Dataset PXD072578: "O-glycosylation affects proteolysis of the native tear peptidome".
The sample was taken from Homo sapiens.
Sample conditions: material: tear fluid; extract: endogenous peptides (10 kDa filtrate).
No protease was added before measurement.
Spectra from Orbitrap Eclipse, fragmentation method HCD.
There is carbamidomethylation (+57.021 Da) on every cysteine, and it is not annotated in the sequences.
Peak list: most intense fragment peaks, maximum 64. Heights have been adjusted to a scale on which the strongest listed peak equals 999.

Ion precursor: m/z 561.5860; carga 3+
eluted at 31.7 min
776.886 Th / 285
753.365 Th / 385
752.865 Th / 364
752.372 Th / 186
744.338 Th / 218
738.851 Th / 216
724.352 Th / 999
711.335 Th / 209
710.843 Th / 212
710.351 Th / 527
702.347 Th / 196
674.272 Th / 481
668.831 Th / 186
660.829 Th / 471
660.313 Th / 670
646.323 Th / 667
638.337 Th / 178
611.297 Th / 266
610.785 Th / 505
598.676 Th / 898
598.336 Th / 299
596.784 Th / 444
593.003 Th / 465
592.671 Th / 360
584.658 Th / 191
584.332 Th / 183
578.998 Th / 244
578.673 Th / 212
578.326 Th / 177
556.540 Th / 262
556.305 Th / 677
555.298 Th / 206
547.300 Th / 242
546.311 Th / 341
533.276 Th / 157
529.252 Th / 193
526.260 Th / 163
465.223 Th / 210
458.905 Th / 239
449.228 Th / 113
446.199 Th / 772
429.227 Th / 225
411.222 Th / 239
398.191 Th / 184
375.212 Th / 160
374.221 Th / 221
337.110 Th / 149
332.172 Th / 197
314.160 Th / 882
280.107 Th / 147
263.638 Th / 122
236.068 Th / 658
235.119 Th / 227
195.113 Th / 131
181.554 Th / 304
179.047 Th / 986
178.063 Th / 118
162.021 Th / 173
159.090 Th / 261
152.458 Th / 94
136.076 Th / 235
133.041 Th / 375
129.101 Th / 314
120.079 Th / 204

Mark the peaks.
179.047,y1
236.068,y2
674.272,b5
465.223,b7^2
529.252,b8^2
610.785,b9^2
660.313,b10^2
724.352,b11^2
752.865,b12^2
744.338,b12-NH3^2
133.041,a1
547.300,internal-VRQY
136.076,immonium Y
753.365,b12^2 M+1

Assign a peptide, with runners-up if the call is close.
CQNRDVRQYVQGC
Confidence: high, 99%

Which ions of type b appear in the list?
b5, b7, b8, b9, b10, b11 and b12.

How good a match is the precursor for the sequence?
Since the calculated m/z is 561.5877, the error works out to -3.0 ppm.

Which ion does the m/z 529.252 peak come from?
The signal at m/z 529.252 corresponds to b8^2, namely the first 8 residues (CQNRDVRQ), charge 2+.